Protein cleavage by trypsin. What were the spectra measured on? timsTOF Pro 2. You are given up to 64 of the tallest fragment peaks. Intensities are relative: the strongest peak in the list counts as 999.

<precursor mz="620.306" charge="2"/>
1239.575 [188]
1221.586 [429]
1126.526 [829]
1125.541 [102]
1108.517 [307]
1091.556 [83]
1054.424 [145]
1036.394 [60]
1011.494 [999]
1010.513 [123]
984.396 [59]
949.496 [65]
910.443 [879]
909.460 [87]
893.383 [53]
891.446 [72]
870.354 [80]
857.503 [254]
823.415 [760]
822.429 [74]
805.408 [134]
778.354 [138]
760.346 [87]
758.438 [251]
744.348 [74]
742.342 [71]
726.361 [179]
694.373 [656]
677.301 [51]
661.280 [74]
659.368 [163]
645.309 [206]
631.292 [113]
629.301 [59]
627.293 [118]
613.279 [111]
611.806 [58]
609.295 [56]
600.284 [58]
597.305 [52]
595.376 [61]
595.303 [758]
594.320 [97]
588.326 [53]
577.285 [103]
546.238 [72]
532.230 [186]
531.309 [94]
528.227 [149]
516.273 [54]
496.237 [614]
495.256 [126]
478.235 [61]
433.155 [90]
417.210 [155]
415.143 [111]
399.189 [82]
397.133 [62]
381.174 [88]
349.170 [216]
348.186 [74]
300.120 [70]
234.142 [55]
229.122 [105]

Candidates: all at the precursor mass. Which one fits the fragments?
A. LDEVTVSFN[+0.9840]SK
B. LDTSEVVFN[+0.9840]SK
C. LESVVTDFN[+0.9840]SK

B, that is, LDTSEVVFN[+0.9840]SK.

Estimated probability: 98%
Labelled peaks:
m/z 234.142: y2 +SK
m/z 349.170: y3 +N[+0.9840]
m/z 496.237: y4 +F
m/z 595.303: y5 +V
m/z 694.373: y6 +V
m/z 823.415: y7 +E
m/z 910.443: y8 +S
m/z 1011.494: y9 +T
m/z 1126.526: y10 +D
m/z 229.122: b2 +LD
m/z 546.238: b5 +TSE
m/z 645.309: b6 +V
m/z 891.446: b8 +VF
m/z 478.235: y4-H2O
m/z 577.285: y5-H2O
m/z 805.408: y7-H2O
m/z 1108.517: y10-H2O
m/z 399.189: b4-H2O
m/z 528.227: b5-H2O
m/z 627.293: b6-H2O
m/z 726.361: b7-H2O
m/z 611.806: precursor-NH3(2+)
m/z 433.155: internal DTSE